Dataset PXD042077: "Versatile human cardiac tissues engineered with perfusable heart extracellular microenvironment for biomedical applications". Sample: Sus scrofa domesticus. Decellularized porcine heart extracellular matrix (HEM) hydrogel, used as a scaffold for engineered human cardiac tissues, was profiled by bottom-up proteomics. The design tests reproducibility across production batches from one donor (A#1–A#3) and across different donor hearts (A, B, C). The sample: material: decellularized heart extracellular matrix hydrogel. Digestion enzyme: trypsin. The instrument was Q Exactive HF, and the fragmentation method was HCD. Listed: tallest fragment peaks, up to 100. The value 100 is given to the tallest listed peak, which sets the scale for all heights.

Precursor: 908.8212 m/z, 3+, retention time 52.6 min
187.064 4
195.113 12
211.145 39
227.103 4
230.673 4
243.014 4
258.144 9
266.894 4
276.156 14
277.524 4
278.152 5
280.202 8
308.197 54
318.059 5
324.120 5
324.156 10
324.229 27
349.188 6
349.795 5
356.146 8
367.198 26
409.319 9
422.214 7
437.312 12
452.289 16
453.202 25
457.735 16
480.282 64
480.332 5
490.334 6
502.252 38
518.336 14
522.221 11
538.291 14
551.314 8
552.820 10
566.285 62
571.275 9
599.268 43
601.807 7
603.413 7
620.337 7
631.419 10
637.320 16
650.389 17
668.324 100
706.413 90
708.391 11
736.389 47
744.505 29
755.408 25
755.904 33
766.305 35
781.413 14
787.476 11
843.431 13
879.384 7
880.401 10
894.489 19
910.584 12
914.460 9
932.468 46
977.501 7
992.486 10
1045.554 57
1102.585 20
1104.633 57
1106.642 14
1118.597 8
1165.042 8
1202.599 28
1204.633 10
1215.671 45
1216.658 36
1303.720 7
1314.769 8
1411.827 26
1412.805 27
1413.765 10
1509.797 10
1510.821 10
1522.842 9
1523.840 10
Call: AVPPEEIPPTAIPPIPLLLPS[Phospho]PEEK [0.90]
PTMs: phosphorylation on S21
Formula: C125H203N26O39P
Precursor mass error: -0.8 ppm
Backbone bonds with an ion: 9 of 24
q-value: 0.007
Residues whose order the peaks leave open: A1-I7, P8-A11, P13-I15, P16-L17, P20-S21, P22-E23, E24-K25
Identified fragments: 668.324 [y6-H3PO4]; 706.413 [y13-H3PO4++]; 480.282 [internal PPTAI]; 566.285 [internal PPEEI]; 1104.633 [y10-H3PO4]; 308.197 [internal IPP]; 736.389 [b7]; 1215.671 [b12]; 502.252 [y4]; 766.305 [y6]; 755.904 [y13++ iso1]; 1202.599 [y10]; 324.229 [internal IPL]; 367.198 [internal PPTA]; 1411.827 [y13-H3PO4]; 755.408 [y13++]; 453.202 [internal PPEE]; 1102.585 [b11]; 894.489 [y8-H3PO4]; 276.156 [y2]; 781.413 [y7-H3PO4]; 518.336 [internal PPIPL]; 437.312 [internal IPLL]; 708.391 [a7]; 552.820 [y10-H3PO4++]; 1509.797 [y13]; 992.486 [y8]; 1523.840 [b15 iso1]; 324.156 [internal PPE]; 631.419 [internal PPIPLL]; 571.275 [y5-H3PO4]; 258.144 [y2-H2O]; 1522.842 [b15]; 356.146 [internal PEE]; 1314.769 [y12-H3PO4]; 879.384 [y7]; 601.807 [y10++]